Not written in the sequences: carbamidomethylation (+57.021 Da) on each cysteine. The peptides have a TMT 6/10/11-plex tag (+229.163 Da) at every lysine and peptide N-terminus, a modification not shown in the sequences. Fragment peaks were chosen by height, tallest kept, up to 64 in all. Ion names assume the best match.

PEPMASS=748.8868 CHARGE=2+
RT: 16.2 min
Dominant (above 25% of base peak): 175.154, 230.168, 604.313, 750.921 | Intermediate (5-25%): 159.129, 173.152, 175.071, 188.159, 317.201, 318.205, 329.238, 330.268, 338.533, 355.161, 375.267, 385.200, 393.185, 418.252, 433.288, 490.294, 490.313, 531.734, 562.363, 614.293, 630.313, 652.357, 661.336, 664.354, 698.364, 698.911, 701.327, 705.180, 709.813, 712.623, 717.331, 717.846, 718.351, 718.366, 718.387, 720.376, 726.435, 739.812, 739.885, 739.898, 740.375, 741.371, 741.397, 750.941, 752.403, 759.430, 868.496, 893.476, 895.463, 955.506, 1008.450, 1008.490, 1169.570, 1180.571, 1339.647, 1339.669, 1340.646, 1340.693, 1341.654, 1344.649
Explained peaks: 230.17 intact tag | 317.20 b1 | 418.25 b2 | 490.31 y3 | 604.31 b4 | 661.34 b5 | 739.89 precursor-H2O++ | 740.38 precursor-NH3++ | 893.48 y7 | 1008.49 y8 | 1180.57 y10
Peptide: STADGSVCGGK
Match probability: 98%
Runners-up: nothing close
Mods: only the fixed ones; Formula: C55[13C]8H107N15[15N]2O22S; Share of listed intensity explained: 30%; Cleavages seen: 6 of 10; Protein: Golgi apparatus protein 1 (HaLaN_20773, A0A699ZWZ7); Residues: 415-425; Order not shown by the fragments: S6-C8, G9-K11

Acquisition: Sample details: organism: Haematococcus pluvialis; material: extracellular vesicles from culture medium; treatment: high light (350 µmol/m2/s) and sodium acetate (45 mM) stress; extract: exosome protein extraction kit, tryptic peptides; method: TMT labelling, HPLC fractionation, LC-MS/MS. Cleaved with trypsin.